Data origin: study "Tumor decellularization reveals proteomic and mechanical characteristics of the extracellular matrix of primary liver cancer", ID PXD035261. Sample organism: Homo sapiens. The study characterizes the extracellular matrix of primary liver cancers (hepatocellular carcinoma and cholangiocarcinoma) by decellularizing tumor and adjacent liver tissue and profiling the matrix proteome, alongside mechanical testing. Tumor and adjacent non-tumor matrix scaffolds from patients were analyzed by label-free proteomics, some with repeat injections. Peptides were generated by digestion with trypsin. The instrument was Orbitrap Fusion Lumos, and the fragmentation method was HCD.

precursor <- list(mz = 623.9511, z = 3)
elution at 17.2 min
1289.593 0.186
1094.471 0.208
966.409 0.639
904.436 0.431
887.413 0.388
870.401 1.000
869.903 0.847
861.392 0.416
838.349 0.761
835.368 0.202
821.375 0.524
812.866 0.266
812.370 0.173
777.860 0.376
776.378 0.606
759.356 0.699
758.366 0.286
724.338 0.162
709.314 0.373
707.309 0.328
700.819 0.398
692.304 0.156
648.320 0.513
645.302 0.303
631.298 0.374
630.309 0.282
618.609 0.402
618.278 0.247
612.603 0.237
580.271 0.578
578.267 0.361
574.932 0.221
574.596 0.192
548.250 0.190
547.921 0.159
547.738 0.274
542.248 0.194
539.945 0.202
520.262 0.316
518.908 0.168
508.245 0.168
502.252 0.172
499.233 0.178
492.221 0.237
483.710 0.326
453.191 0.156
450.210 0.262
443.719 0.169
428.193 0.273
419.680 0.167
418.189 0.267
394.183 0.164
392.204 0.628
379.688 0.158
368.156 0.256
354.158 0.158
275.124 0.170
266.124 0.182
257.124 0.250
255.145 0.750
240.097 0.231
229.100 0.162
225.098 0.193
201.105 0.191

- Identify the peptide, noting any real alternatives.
  MPSHQGAEQQQQQHHV (confidence 0.99)

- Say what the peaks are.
  255.15 y2 +HV
392.20 y3 +H
520.26 y4 +Q
648.32 y5 +Q
776.38 y6 +Q
904.44 y7 +Q
1289.59 y11
645.30 y11^2
777.86 y13^2 +HQ
518.91 y13^3
821.38 y14^2 +S
547.92 y14^3
869.90 y15^2 +P
580.27 y15^3
229.10 b2 +MP
453.19 b4 +SH
709.31 b7 +QGA
838.35 b8 +E
419.68 b8^2
966.41 b9 +Q
483.71 b9^2
1094.47 b10 +Q
547.74 b10^2
502.25 y4-H2O
631.30 y5-NH3
759.36 y6-NH3
887.41 y7-NH3
700.82 y12-NH3^2
812.37 y14-H2O^2
812.87 y14-NH3^2
861.39 y15-NH3^2
201.11 a2
618.28 prec-NH3^3
225.10 int SH
257.12 int QQ
266.12 int HQ
275.12 int HH
394.18 int QQH
450.21 int PSHQ
578.27 int PSHQGA
618.61 prec-NH3^3+i
870.40 y15^2+i